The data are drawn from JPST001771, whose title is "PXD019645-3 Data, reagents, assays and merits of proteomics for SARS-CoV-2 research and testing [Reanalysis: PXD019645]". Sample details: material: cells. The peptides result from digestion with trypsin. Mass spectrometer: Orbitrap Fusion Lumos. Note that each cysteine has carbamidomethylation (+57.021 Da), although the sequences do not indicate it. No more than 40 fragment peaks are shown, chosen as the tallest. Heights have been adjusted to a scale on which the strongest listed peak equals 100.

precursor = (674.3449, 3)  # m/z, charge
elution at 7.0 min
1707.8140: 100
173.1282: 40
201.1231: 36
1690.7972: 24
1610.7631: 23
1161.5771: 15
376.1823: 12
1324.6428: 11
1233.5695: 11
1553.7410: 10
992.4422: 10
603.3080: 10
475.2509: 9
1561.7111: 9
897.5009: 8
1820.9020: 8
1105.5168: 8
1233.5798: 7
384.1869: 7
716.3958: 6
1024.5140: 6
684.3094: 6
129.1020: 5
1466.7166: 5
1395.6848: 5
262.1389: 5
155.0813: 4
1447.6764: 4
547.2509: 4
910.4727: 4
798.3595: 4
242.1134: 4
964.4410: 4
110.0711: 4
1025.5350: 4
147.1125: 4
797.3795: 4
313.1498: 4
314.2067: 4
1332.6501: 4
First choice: SIIPGSAAYHNGHIQVNDK - very strong
PTMs: none
Molecular formula: C88H137N27O28
Explained intensity: 83%
Bonds covered: 16 of 18
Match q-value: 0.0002
Precursor neutral mass: 2020.013 Da
Residues whose order the peaks leave open: S1-I2, G12-H13
Marked peaks: 1707.81: y16, 173.13: a2, 201.12: b2, 1690.80: y16-NH3, 1610.76: y15, 1161.58: y10, 376.18: y3, 1324.64: y11, 1553.74: y14, 603.31: y5, 475.25: y4, 1820.90: y17, 384.19: internal PGSAA, 716.40: y6, 1024.51: y9, 129.10: y1-H2O, 1466.72: y13, 1395.68: y12, 262.14: y2, 155.08: internal PG, 547.25: internal PGSAAY, 910.47: y8, 242.11: internal PGS, 110.07: immonium H, 147.11: y1, 797.38: y15-NH3 2+, 313.15: internal PGSA, 314.21: b3